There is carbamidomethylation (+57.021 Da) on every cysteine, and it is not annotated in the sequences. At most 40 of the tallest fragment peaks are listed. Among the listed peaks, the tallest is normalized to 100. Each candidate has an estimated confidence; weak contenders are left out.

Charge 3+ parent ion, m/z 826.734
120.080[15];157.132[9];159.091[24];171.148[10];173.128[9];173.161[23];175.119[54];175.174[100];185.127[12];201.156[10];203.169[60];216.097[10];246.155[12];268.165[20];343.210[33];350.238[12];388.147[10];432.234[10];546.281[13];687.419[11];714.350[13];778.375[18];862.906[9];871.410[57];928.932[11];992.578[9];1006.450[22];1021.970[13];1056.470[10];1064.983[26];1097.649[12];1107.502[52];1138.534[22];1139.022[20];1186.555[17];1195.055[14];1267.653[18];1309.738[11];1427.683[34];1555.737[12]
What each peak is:
175.119	y1 +R
246.155	y2 +A
432.234	y3 +W
546.281	y4 +N
1006.450	y8
1107.502	y9 +T
1267.653	y10 +K[+32.0564]
1427.683	y11 +C
714.350	y11^2+
1555.737	y12 +Q
778.375	y12^2+
871.410	y13^2+ +W
928.932	y14^2+ +D
1064.983	y17^2+ +SAN
1138.534	y18^2+ +F
1195.055	y19^2+ +L
203.169	b2 +[+32.0564]-GL
350.238	b3 +F
862.906	y13-17^2+
1056.470	y17-17^2+
1186.555	y19-17^2+
175.174	a2
388.147	SAND internal
120.080	immonium F
159.091	immonium W
Sequence: [+32.0564]-GLFSANDWQCK[+32.0564]TCSNVNWAR (strong)
Molecular formula: C107H152[2H]8N32O32S2
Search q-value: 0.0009
Protein's organism: Mus musculus
Measured neutral mass: 2477.180 Da
Residues whose order the peaks leave open: S4-N6, C13-V16

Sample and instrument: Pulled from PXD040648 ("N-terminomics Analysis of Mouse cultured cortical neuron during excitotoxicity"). This one is from Mus musculus. The study asks which neuronal proteins are proteolytically processed during glutamate-induced excitotoxicity, using N-terminomics (TAILS) on cultured mouse cortical neurons. Untreated neurons and neurons treated with 100 µM glutamate, with or without 20 µM calpeptin, for 30 or 240 min were differentially dimethyl-labelled and combined 1:1, in three biological replicates. These runs appear to be fractions of a calpeptin plus glutamate, 240 min, replicate 3 mix. Recorded for this sample: strain: C57BL/6; material: primary cortical neurons (embryonic, 7 days in vitro); medium: neurobasal medium with B27; extract: N-terminal peptide enrichment (TAILS); fraction: fraction 2. The protease here was trypsin. Fragment spectra were generated by HCD and measured on LTQ Orbitrap.